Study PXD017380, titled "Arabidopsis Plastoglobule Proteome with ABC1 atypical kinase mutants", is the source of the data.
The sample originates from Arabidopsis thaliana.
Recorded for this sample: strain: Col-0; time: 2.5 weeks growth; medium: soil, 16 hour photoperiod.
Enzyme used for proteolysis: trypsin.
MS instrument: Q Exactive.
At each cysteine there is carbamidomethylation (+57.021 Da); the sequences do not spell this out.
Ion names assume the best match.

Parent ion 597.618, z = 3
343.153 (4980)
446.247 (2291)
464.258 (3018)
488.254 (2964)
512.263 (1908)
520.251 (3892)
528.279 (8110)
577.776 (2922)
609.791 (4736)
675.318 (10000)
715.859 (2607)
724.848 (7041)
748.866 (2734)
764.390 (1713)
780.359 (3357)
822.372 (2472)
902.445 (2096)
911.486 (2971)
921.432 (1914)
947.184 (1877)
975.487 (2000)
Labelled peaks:
mz,ion
764.390,y6
975.487,y9 +GPG
488.254,y9²⁺
609.791,y11²⁺ +NE
675.318,y12²⁺ +M
724.848,y13²⁺ +V
911.486,y9-CH4SO
780.359,y14-NH3²⁺
Call: DVQVMNEGPGHVPM[Oxidation]HK [strong]
Modified residues: oxidation on M14
Molecular formula: C75H119N23O24S2
Calculated monoisotopic mass: 1789.8240 Da
Explained intensity: 46%
Cleavages seen: 5 of 15
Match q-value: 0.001
Observed mass: 1789.832 Da
Stretches of unproven order: D1-Q3, N6-E7, G8-G10, H11-K16